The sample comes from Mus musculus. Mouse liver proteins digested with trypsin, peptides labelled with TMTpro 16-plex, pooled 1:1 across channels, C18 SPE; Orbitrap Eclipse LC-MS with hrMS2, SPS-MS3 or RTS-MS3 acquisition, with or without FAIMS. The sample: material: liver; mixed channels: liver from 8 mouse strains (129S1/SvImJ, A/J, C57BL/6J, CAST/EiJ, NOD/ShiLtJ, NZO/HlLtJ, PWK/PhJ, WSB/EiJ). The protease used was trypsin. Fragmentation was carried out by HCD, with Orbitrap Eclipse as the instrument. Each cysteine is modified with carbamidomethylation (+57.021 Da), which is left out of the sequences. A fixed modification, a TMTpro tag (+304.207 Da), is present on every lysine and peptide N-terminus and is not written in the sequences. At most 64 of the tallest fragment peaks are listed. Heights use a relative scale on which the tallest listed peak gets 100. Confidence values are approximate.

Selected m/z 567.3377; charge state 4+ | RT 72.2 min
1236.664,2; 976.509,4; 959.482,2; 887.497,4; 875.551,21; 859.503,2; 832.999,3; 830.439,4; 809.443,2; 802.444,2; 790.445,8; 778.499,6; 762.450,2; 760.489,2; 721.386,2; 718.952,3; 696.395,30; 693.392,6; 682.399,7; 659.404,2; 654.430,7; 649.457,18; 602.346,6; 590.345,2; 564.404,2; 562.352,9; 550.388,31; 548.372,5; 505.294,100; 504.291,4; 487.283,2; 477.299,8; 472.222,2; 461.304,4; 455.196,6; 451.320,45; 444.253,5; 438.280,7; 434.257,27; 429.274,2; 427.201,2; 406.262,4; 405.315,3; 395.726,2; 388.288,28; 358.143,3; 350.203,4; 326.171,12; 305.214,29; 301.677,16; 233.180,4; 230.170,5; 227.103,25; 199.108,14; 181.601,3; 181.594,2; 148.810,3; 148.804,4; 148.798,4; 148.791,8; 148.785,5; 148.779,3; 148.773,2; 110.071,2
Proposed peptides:
#1 EAPPMEKPEVVK 99%
Mods: only the fixed ones | Calculated mass: 2265.3224 Da | Intensity explained: 76% | Bonds covered: 10 of 11 | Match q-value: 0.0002 | Protein: Small ribosomal subunit protein uS19 (Rps15, P62843) | Location: 66-77 | Species: Mus musculus | Residues the ladder does not order: P4-M5
Explained peaks: 451.320 -> y1 +K | 550.388 -> y2 +V | 649.457 -> y3 +V | 778.499 -> y4 +E | 875.551 -> y5 +P | 438.280 -> y5^2+ | 654.430 -> y6^2+ +K | 718.952 -> y7^2+ +E | 832.999 -> y9^2+ +PM | 434.257 -> b1 +E | 505.294 -> b2 +A | 602.346 -> b3 +P | 830.439 -> b5 +PM | 959.482 -> b6 +E | 696.395 -> b7^2+ +K | 809.443 -> b9^2+ +PE | 760.489 -> y4-H2O | 429.274 -> y5-H2O^2+ | 487.283 -> b2-H2O | 406.262 -> a1 | 477.299 -> a2 | 802.444 -> a5 | 199.108 -> internal-PE-CO | 227.103 -> internal-PE | 326.171 -> internal-PEV | 358.143 -> internal-PME | 455.196 -> internal-PPME | 562.352 -> internal-EK | 659.404 -> internal-EKP | 693.392 -> internal-MEK | 790.445 -> internal-PMEK | 887.497 -> internal-PPMEK | 305.214 -> intact tag